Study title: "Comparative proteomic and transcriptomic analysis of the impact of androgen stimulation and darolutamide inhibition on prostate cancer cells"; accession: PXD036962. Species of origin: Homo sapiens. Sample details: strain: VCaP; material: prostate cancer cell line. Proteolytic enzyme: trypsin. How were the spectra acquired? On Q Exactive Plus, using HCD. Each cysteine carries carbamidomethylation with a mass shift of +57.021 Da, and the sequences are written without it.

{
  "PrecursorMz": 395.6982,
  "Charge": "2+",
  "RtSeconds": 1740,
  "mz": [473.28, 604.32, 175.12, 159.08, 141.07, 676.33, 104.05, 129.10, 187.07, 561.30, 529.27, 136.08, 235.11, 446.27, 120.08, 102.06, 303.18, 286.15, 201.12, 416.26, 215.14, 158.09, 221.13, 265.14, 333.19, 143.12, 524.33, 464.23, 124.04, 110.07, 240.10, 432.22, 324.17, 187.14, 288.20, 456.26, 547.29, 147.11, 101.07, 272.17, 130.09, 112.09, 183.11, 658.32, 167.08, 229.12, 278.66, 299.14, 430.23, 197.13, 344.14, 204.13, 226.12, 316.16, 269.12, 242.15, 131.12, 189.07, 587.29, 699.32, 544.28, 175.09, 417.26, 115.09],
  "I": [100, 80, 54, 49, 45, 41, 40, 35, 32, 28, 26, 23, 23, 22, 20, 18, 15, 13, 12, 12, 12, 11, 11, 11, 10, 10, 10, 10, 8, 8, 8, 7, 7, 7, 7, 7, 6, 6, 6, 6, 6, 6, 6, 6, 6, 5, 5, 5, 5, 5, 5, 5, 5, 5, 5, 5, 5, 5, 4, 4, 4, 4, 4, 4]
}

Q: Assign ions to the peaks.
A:
175.12 y1
303.18 y2
416.26 y3
473.28 y4
604.32 y5
187.07 b2
158.09 y1-NH3
286.15 y2-NH3
456.26 y4-NH3
587.29 y5-NH3
159.08 a2
189.07 int(MG)
242.15 int(LQ)
101.07 Q immonium
102.06 E immonium
104.05 M immonium
112.09 R-NH3 immonium

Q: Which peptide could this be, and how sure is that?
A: {"GEMGLQR": "near certain, 98%"}

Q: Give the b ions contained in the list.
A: b2.

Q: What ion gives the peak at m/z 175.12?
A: Assignment for m/z 175.12: y1, i.e. the last residue (R), charge 1+.